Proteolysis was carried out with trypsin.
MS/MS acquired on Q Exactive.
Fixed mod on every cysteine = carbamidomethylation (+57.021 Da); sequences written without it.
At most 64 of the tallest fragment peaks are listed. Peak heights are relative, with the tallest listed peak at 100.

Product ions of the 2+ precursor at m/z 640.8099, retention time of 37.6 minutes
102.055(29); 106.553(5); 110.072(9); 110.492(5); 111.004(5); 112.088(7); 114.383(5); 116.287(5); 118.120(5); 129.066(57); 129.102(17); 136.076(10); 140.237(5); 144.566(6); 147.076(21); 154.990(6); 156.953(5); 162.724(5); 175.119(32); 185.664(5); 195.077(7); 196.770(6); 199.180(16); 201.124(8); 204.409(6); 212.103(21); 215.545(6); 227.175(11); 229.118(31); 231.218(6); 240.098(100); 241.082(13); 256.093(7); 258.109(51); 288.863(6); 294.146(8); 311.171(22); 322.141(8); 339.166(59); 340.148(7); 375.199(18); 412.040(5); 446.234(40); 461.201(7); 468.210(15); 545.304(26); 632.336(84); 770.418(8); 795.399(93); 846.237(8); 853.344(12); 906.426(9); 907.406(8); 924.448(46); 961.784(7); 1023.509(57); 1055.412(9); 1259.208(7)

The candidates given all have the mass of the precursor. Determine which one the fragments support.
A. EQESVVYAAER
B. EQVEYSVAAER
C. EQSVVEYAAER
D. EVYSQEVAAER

B: EQVEYSVAAER.

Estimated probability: 99%
Fragment ions: 240.098: b2-H2O, 795.399: y7, 632.336: y6, 339.166: b3-H2O, 1023.509: y9, 258.109: b2, 924.448: y8, 446.234: y4, 175.119: y1, 229.118: int. VE, 102.055: a1, 545.304: y5, 375.199: y3, 468.210: b4-H2O, 241.082: b2-NH3, 136.076: immonium Y, 906.426: b8, 201.124: int. VE-CO, 340.148: b3-NH3, 112.088: immonium R-NH3